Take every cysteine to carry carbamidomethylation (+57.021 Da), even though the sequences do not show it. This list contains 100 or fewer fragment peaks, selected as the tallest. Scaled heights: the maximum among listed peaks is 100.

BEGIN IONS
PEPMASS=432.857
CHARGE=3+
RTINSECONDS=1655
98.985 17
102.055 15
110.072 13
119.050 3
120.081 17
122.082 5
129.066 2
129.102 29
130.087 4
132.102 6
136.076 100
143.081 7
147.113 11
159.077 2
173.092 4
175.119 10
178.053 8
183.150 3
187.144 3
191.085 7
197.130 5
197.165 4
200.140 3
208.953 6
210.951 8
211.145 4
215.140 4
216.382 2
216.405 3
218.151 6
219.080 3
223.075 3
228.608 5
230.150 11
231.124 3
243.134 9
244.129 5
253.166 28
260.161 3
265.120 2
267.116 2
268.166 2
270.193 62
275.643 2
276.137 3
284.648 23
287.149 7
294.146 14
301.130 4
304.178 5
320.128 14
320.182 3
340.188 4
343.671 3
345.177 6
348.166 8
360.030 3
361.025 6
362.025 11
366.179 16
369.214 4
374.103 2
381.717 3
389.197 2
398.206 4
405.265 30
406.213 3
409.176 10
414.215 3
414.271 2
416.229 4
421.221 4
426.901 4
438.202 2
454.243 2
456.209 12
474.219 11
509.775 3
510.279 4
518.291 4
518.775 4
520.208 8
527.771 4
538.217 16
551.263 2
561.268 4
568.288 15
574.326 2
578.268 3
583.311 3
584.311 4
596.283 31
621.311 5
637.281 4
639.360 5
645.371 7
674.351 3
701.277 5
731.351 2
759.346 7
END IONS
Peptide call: FREYYEDM(ox)K (0.99)
PTMs: oxidation on M8
Matched intensity: 40%
Bond coverage: 6 of 8
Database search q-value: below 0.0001
Taxon: Ectocarpus siliculosus
Observed mass: 1295.549 Da
Order not shown by the fragments: F1-R2, E3-Y4
Peak labels: 136.076 is immonium Y | 596.283 is b4 | 129.102 is y1-18 | 120.081 is immonium F | 538.217 is y4 | 568.288 is a4 | 102.055 is immonium E | 294.146 is y2 | 474.219 is y4-64 | 230.150 is y2-64 | 147.113 is y1 | 409.176 is y3 | 520.208 is y4-18 | 759.346 is b5 | 287.149 is b2-17 | 345.177 is y3-64 | 701.277 is y5 | 304.178 is b2 | 637.281 is y5-64 | 130.087 is y1-17 | 578.268 is b4-18 | 276.137 is y2-18 | 731.351 is a5

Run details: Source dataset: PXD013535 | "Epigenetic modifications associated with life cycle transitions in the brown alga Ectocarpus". organism=Ectocarpus siliculosus. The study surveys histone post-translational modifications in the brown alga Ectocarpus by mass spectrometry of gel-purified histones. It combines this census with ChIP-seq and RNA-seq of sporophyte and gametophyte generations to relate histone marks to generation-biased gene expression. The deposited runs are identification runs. The proteins had been digested by trypsin. The measurements used Q Exactive HF-X as the mass spectrometer and HCD for fragmentation.